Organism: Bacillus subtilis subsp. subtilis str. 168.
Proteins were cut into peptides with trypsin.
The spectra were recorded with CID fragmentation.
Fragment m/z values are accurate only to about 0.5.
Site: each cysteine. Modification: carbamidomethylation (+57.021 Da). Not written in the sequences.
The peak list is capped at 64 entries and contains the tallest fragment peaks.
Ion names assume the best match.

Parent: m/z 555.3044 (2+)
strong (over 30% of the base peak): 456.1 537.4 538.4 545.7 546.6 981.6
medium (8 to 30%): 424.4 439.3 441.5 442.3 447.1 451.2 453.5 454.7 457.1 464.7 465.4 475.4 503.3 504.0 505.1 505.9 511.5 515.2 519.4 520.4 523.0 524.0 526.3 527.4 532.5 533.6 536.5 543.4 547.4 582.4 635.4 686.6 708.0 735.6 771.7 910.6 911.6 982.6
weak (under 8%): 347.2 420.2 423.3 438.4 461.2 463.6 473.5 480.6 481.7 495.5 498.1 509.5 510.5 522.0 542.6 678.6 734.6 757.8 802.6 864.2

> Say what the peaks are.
{"y4+": 451.2, "y5+ +S": 538.4, "y6+ +P": 635.4, "y8+ +FK": 910.6, "y8++": 456.1, "y9+ +A": 981.6, "b3+ +KAF": 347.2, "b4+ +K": 475.4, "precursor-H2O++": 546.6, "y9+ isotope": 982.6}

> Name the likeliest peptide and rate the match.
1. KAFKPSPTAY 0.99

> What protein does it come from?
Aminopyrimidine aminohydrolase (tenA, P25052), residues 101 to 110.

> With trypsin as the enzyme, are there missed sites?
No cut occurred after K1, so the count is 1.